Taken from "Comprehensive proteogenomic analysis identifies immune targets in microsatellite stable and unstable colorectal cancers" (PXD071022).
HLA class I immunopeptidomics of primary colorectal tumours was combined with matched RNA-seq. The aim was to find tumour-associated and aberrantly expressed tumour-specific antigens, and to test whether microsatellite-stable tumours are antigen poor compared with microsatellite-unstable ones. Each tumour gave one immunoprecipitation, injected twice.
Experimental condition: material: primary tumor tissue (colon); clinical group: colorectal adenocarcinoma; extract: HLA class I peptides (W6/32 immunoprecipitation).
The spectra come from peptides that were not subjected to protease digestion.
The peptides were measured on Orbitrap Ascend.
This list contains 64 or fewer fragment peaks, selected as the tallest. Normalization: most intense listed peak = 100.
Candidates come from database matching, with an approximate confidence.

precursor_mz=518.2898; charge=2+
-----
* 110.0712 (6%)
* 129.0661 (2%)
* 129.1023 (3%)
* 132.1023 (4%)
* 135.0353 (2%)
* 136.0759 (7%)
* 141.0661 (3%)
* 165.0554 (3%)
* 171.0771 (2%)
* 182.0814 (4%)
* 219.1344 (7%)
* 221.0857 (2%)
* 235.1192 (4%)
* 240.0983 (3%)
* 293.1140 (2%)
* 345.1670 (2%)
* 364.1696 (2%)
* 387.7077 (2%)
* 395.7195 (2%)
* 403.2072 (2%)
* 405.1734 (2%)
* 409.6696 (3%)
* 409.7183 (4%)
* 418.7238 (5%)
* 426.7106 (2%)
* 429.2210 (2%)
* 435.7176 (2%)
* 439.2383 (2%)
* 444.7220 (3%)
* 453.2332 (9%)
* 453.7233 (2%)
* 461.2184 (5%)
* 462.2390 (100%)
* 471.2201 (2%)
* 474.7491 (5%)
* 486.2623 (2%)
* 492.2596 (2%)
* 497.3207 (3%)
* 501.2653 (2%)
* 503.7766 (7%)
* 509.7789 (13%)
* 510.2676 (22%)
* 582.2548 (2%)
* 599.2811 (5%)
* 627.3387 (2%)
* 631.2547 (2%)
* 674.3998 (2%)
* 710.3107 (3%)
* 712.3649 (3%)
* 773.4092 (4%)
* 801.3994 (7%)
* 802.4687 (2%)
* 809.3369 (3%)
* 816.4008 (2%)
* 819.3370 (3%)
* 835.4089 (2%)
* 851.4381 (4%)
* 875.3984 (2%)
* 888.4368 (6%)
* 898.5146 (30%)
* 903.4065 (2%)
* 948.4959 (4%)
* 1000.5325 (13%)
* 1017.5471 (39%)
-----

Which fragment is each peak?
132.1023 is y1, 219.1344 is y2, 898.5146 is y8, 235.1192 is b2, 345.1670 is b3-H2O, 509.7789 is precursor-NH3^2, 110.0712 is H immonium

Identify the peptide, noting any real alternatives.
HPQVARQSL
Certainty: 95%

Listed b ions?
b2.

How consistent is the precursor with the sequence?
Using the theoretical m/z of 518.2883, one obtains an error of +2.8 ppm.

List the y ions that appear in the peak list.
y1, y2 and y8.